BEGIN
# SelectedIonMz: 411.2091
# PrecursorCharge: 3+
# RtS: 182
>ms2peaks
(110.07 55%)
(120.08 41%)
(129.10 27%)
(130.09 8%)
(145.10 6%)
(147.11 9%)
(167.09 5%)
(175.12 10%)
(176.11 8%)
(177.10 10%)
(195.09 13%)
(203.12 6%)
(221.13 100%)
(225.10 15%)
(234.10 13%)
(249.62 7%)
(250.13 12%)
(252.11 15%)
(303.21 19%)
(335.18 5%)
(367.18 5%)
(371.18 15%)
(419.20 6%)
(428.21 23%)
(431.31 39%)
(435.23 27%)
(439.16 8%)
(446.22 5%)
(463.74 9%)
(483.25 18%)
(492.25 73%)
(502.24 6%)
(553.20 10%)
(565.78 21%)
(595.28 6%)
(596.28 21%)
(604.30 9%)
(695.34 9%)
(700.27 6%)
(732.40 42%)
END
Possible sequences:
  TFGGHGEDKRK [0.99]
Elemental formula: C52H82N18O17; Calculated monoisotopic mass: 1230.6105 Da; Mass error: -4.1 ppm; Matched intensity: 71%; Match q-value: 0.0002; Residues whose order the peaks leave open: G6-D8
Explained peaks:
immonium H: 110.07
immonium F: 120.08
y_1-H2O: 129.10
y_1-NH3: 130.09
y_1: 147.11
int(GH-CO): 167.09
int(GH): 195.09
a_2: 221.13
int(GGH): 252.11
y_2: 303.21
y_3: 431.31
y_7 2+: 435.23
int(HGED): 439.16
y_8 2+: 463.74
y_9-H2O 2+: 483.25
y_9 2+: 492.25
y_10 2+: 565.78
y_6: 732.40

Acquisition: Digestion protease: trypsin. MS2 spectra: HCD, acquired on Orbitrap Exploris 480.